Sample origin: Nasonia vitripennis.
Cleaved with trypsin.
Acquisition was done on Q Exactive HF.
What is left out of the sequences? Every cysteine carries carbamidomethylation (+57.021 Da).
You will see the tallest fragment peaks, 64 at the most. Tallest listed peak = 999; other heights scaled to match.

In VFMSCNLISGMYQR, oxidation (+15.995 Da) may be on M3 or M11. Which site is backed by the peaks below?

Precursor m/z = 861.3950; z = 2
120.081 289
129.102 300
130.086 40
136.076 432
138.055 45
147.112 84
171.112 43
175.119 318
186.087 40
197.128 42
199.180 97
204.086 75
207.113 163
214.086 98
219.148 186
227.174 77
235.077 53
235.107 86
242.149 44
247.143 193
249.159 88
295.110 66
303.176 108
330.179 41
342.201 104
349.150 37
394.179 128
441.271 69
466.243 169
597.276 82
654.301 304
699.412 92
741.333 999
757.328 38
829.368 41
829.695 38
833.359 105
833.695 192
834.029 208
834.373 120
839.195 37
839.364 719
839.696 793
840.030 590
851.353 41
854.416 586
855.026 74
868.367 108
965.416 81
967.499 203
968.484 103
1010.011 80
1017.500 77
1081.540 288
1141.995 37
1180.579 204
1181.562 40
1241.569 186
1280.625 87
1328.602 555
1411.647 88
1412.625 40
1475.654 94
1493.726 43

The modification is placed on M3, which gives VFM[Oxidation]SCNLISGMYQR. y6 at 741.333, y7 at 854.416 and y11 at 1328.602 will fit M3 but will not fit M11.

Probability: 99%
Annotation:
mz,ion
120.081,Imm-F
136.076,Imm-Y
175.119,y1
199.180,internal LI-CO
219.148,a2
227.174,internal LI
247.143,b2
295.110,internal FM[Oxidation]
303.176,y2
330.179,b3-CH4SO
394.179,b3
466.243,y3
597.276,y4
654.301,y5
741.333,y6
854.416,y7
868.367,b7
967.499,y8
1081.540,y9
1241.569,y10
1328.602,y11
1411.647,y12-CH4SO
1475.654,y12